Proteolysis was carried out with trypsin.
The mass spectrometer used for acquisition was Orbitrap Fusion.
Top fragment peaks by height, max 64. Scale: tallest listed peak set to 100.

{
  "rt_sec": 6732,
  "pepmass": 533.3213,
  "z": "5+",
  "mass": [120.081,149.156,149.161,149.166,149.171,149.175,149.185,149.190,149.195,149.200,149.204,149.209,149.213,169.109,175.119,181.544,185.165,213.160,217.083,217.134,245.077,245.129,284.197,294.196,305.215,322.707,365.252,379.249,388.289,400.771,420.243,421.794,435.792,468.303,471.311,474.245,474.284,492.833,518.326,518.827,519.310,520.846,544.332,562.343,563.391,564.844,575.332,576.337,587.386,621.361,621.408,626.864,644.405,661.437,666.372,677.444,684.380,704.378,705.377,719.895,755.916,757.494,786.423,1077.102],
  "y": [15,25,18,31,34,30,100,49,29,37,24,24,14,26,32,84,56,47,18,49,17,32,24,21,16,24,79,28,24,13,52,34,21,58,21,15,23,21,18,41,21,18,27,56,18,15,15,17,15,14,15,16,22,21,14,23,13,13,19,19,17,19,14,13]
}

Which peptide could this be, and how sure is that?
  IVAPGK[TMTpro]GILAADESTGSIAK[TMTpro]R (confidence 99%)

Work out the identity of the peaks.
175.119	y1
185.165	a2
213.160	b2
284.197	b3
305.215	tag ion
435.792	b6++
468.303	y6++
518.827	y7++
520.846	b8++
562.343	y8++
587.386	int PGK[TMTpro]
626.864	y9++
644.405	int PGK[TMTpro]G
661.437	y3-NH3
684.380	y10++
719.895	y11++
757.494	int PGK[TMTpro]GI

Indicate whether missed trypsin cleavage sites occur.
After K6 and K20; 2 in total.

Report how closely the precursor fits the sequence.
The deviation from the calculated m/z of 533.3208 is +1.0 ppm.